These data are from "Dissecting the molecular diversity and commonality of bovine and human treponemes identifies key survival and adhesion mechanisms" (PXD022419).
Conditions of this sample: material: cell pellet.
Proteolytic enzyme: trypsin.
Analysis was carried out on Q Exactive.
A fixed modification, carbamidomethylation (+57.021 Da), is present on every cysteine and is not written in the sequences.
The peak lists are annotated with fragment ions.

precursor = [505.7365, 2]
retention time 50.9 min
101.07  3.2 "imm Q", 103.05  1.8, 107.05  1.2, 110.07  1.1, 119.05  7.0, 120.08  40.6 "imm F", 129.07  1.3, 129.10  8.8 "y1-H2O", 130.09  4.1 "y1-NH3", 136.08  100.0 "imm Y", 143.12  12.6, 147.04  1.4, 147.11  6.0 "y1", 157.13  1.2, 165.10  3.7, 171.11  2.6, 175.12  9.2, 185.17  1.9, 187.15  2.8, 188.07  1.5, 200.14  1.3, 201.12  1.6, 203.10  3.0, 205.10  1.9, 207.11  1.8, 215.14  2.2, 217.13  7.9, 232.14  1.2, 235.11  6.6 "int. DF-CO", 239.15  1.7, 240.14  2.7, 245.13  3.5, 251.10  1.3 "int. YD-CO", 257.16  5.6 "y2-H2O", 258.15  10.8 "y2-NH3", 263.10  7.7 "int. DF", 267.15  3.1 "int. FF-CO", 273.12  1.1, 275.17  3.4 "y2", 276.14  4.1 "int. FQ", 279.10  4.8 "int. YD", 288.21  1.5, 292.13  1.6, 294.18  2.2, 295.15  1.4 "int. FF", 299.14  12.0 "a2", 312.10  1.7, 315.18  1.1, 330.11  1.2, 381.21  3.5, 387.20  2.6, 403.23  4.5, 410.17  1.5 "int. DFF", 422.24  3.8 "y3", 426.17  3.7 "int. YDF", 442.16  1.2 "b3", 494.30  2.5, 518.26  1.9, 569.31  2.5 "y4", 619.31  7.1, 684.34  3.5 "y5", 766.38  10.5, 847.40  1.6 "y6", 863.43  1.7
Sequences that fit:
  YYDFFQK: near certain
PTMs: none | Elemental formula: C51H63N9O13 | Theoretical neutral mass: 1009.4545 Da | Mass error: +3.9 ppm | Share of listed intensity explained: 66% | Bonds covered: 6 of 6 | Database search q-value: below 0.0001